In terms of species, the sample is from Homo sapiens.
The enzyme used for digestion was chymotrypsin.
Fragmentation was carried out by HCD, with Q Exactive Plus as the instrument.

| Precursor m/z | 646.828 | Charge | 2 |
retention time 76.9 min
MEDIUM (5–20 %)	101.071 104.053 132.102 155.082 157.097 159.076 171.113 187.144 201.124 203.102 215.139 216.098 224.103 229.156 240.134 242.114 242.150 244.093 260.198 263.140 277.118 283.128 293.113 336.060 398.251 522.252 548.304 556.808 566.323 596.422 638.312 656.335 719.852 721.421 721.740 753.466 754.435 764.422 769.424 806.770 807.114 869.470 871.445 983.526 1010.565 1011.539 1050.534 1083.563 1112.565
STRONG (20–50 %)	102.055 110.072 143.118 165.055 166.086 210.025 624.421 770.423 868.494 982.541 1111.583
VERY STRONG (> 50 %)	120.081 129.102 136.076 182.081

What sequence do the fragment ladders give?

Precursor: m/z 646.828; charge: 2+; neutral mass: 1291.641 Da.

b ladder, read from the N-terminal end, beginning with a proton (1.007):
b2 171.113: +170.106 = a gap that may be A + V, or G + L/I (this step gives no order)
b3 242.150: +71.037 = A
b4 398.251: +156.101 = R
b6 624.421: +226.170 = perhaps L/I + L/I
b7 753.466: +129.045 = E
b8 868.494: +115.028 = D
b9 982.541: +114.047 = N
b10 1111.583: +129.042 = E
Difference between MH+ less water and the last b ion: 163.06 = Y

That gives (170.106 Da)AR(226.170 Da)EDNEY; these steps do not settle the rest.

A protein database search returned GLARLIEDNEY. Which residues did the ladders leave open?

- GL: calculated 170.106, observed 170.106
- LI: calculated 226.168, observed 226.170
The peptide's calculated mass is 1291.641 Da.

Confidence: 0.99
Ion assignments: 182.081: y1 +Y, 171.113: b2 +GL, 242.150: b3 +A, 398.251: b4 +R, 624.421: b6 +LI, 753.466: b7 +E, 868.494: b8 +D, 982.541: b9 +N, 1111.583: b10 +E, 293.113: y2-H2O, 143.118: a2, 596.422: a6, 638.312: p-NH3++, 102.055: imm. E, 136.076: imm. Y